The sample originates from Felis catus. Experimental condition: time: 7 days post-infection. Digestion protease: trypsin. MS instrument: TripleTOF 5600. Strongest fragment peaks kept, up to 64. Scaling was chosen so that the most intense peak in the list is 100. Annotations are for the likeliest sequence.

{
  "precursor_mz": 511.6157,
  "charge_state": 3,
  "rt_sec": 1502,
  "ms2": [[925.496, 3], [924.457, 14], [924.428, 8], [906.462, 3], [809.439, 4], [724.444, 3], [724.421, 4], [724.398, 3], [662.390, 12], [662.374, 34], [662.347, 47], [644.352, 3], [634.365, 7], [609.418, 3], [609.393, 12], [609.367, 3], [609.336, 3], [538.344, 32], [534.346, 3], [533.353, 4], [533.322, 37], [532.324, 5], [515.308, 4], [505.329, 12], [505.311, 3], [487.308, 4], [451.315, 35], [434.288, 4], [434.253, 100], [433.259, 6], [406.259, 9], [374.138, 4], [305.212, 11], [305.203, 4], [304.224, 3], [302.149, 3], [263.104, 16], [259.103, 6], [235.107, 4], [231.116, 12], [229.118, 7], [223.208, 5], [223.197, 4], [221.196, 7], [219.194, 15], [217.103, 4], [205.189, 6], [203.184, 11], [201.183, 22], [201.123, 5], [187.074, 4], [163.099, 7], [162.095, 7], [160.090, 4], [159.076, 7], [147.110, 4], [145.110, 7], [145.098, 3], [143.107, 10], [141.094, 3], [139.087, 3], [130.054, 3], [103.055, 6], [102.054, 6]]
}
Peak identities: {"y1 +K(itraq8)": 451.315, "y2 +S": 538.344, "y3 +A": 609.393, "y4 +D": 724.421, "b1 +(itraq8)-E": 434.253, "b2 +V": 533.322, "b3 +E": 662.374, "b4 +F": 809.439, "b5 +D": 924.457, "y1-NH3": 434.288, "b2-H2O": 515.308, "b3-H2O": 644.352, "b5-H2O": 906.462, "a1": 406.259, "a2": 505.329, "a3": 634.365, "int. AS": 159.076, "int. VE-CO": 201.123, "int. VE": 229.118, "int. FD-CO": 235.107, "int. FD": 263.104, "E immonium": 102.054, "intact tag": 305.212}
ID: (itraq8)-EVEFDASK(itraq8)
Certainty: 99%
Next best: none close
PTMs: an iTRAQ 8-plex tag on the N-terminus and an iTRAQ 8-plex tag on K8
Theoretical neutral mass: 1531.8343 Da
Precursor mass error: -5.9 ppm
Explained intensity: 57%
Backbone bonds with an ion: 7 of 7
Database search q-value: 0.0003
From protein: Myosin light chain 3 (MYL3, A0ABI8AJM9)
Residues: 44-51
Neutral mass: 1531.825 Da
Stretches of unproven order: none